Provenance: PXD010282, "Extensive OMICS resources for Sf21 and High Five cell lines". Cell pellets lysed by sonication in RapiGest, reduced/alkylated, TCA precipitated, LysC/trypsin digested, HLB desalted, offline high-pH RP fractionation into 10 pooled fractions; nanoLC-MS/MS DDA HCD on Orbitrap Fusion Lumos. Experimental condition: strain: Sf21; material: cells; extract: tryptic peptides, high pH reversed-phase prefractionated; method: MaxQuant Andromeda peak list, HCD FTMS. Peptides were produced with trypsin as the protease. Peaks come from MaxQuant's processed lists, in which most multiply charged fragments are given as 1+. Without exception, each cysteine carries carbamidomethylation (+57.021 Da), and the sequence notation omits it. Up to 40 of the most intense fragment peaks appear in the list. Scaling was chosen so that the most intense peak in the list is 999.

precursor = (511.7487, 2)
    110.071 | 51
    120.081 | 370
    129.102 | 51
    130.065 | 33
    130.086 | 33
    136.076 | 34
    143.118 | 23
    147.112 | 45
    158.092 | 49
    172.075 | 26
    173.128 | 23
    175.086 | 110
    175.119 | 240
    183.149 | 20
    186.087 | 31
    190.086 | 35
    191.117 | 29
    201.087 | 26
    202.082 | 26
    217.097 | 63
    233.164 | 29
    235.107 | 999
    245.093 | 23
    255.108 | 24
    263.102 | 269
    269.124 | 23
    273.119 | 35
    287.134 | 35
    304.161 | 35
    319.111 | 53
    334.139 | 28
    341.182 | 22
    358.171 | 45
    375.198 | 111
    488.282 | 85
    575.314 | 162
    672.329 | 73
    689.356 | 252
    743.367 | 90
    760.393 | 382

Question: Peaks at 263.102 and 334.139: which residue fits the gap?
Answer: Observed difference: 71.037. Matching residue: alanine (A). Residue mass: 71.037.

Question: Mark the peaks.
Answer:
  175.119 y1+ +R
  304.161 y2+ +E
  375.198 y3+ +A
  488.282 y4+ +L
  575.314 y5+ +S
  689.356 y6+ +N
  760.393 y7+ +A
  263.102 b2+ +DF
  334.139 b3+ +A
  158.092 y1-NH3+
  287.134 y2-NH3+
  358.171 y3-NH3+
  672.329 y6-NH3+
  743.367 y7-NH3+
  245.093 b2-H2O+
  235.107 a2+
  186.087 int. AN
  201.087 int. AE
  202.082 int. NS
  255.108 int. ANS-H2O
  273.119 int. ANS
  120.081 Imm-F

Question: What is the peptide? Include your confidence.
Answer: DFANSLAER
Match confidence: almost certain

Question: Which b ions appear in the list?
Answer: b2 and b3.

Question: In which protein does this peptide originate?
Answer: Kelch repeat and BTB domain-containing protein 2 (LOC118275473, A0A9R0DDH6, Spodoptera frugiperda), residues 213 to 221 (not unique: other genes encoding it, 1).

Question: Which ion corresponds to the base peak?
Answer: It is a2+ at m/z 235.107: the first 2 residues (DF), charge 1+, minus CO.

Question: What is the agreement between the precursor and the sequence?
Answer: The expected m/z is 511.7487, making the error 0.0 ppm.